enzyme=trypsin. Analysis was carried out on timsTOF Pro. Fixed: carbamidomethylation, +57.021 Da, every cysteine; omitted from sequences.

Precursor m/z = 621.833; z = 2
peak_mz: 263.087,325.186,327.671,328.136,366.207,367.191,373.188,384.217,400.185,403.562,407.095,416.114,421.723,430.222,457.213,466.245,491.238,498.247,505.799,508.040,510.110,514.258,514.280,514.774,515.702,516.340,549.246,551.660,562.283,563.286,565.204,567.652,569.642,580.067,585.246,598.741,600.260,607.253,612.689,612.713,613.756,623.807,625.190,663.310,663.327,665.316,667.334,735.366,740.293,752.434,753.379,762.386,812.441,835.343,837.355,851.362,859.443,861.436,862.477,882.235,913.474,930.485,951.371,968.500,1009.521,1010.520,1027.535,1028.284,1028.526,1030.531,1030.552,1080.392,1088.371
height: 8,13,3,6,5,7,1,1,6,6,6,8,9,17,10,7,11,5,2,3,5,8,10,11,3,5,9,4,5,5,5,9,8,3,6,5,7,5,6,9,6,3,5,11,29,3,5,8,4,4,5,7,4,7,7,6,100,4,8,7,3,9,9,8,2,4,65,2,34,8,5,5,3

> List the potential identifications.
SKPAPVTAESQK
Match confidence: firm

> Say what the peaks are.
366.207: b4-H2O
367.191: b4-NH3
373.188: y7-NH3++
384.217: b4
421.723: y8-NH3++
430.222: y8++
491.238: y4
514.280: y10++
562.283: y5
663.327: y6
752.434: b8
762.386: y7
859.443: y8
913.474: y9-NH3
930.485: y9
968.500: b10
1009.521: y10-H2O
1010.520: y10-NH3
1027.535: y10